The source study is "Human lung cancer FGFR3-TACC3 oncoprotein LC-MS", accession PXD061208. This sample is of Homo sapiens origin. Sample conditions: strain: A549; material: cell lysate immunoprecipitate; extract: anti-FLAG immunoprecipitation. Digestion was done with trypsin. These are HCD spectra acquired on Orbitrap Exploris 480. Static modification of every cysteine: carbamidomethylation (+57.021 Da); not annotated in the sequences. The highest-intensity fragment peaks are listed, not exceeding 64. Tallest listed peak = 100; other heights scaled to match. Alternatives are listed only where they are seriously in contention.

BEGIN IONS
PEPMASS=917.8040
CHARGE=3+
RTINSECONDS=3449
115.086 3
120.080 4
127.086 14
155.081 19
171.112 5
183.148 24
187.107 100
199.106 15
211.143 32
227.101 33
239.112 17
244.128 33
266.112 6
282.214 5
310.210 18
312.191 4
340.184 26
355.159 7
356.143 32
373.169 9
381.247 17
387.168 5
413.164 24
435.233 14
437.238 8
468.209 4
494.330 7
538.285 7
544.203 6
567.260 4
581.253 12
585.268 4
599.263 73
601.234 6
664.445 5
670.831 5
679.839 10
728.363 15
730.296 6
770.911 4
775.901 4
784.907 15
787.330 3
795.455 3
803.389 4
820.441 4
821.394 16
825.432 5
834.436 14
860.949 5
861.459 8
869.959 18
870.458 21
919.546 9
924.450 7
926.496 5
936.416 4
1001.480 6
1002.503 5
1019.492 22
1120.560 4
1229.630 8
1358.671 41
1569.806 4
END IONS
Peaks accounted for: 187.11 = y2, 599.26 = y6, 1358.67 = b13, 244.13 = y3, 227.10 = internal-EP, 211.14 = internal-PL, 356.14 = internal-PEE, 340.18 = internal-PLE, 413.16 = internal-PEEG, 183.15 = internal-PL-CO, 1019.49 = b10, 870.46 = b17 2+ iso1, 155.08 = internal-GP, 869.96 = b17 2+, 310.21 = internal-PLV, 381.25 = internal-PLVA, 239.11 = b2, 821.39 = b8, 728.36 = b14 2+, 199.11 = internal-TP, 784.91 = b15 2+, 834.44 = b16 2+, 127.09 = internal-GP-CO, 435.23 = b4, 581.25 = y6-H2O, 679.84 = b13 2+, 373.17 = y4, 437.24 = internal-PLEP, 1229.63 = b12, 355.16 = y4-H2O, 494.33 = internal-PLVAL, 538.29 = internal-PTPLE, 1001.48 = b10-H2O, 860.95 = b17-H2O 2+, 670.83 = b13-H2O 2+, 926.50 = b18 2+, 171.11 = internal-VA, 825.43 = b16-H2O 2+, 387.17 = internal-PMGT, 803.39 = b8-H2O, 312.19 = internal-TPL, 585.27 = internal-PMGTPT, 775.90 = b15-H2O 2+, 787.33 = y8
Candidates:
#1 THPVPMGTPTPLEPLVALLGMPEEGPA (confident)
Theoretical neutral mass: 2750.4023 Da | Precursor mass error: -4.4 ppm | Intensity explained: 88% | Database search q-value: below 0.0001 | From protein: Zinc finger protein 668 (ZNF668, Q96K58) | Protein positions: 593-619